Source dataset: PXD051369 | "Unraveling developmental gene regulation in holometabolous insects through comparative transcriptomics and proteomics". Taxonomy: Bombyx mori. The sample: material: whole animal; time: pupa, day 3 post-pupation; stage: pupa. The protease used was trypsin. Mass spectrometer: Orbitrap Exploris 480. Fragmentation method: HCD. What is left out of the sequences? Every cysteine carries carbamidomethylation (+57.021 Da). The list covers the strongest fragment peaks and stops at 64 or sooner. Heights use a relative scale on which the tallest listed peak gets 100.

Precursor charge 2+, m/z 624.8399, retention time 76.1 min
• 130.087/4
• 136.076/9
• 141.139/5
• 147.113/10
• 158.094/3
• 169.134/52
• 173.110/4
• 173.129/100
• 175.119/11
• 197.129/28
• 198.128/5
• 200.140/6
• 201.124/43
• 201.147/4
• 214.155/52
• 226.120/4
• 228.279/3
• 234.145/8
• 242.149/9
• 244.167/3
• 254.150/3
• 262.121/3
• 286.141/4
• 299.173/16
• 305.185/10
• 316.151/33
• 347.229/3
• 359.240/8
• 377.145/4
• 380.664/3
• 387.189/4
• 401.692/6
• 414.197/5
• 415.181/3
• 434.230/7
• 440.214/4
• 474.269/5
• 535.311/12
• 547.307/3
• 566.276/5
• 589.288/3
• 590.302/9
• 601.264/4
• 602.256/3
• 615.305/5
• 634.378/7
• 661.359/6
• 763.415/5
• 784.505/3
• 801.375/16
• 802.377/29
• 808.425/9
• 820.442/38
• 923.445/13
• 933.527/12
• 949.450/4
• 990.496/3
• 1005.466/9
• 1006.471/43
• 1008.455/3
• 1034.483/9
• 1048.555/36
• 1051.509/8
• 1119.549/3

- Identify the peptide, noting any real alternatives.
  TVDIGEVTSSIK [99%]

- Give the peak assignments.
  130.087 y1-NH3, 147.113 y1, 173.129 a2, 201.124 b2, 286.141 internal DIG, 316.151 b3, 347.229 y3, 387.189 internal GEVT, 415.181 internal DIGE, 535.311 y5, 615.305 b6, 634.378 y6, 763.415 y7, 820.442 y8, 933.527 y9, 1048.555 y10

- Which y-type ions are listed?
  y1, y3, y5, y6, y7, y8, y9 and y10.